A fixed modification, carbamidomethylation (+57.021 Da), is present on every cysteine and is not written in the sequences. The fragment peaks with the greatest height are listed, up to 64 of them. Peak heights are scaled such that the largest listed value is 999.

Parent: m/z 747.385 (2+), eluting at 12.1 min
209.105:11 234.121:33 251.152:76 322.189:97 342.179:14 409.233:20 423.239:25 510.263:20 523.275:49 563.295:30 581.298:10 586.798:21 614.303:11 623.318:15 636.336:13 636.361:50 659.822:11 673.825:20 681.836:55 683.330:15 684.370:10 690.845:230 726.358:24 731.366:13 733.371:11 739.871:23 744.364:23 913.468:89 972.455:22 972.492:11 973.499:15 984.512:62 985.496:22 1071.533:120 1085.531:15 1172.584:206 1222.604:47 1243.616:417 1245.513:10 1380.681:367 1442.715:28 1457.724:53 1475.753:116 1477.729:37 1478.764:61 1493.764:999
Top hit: IHSVSGYNINHPR
Conf.: near certain, 99%
Close rivals: none
Modified residues: none
Annotated peaks: 251.15 = b(2); 342.18 = int NIN; 409.23 = y(3); 523.28 = y(4); 563.30 = b(6)-H2O; 581.30 = b(6); 636.36 = y(5); 681.84 = y(12)-H2O²⁺; 690.85 = y(12)²⁺; 726.36 = b(7)-H2O; 733.37 = y(6)-NH3; 744.36 = b(7); 913.47 = y(7); 1085.53 = b(10); 1222.60 = b(11); 1243.62 = y(11); 1380.68 = y(12); 1493.76 = parent

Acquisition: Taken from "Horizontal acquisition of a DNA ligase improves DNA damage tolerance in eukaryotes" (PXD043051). Taxonomy: Adineta vaga. Experimental condition: material: whole animal soluble protein extract. The proteins were cleaved with trypsin. The instrument in this experiment was timsTOF Pro.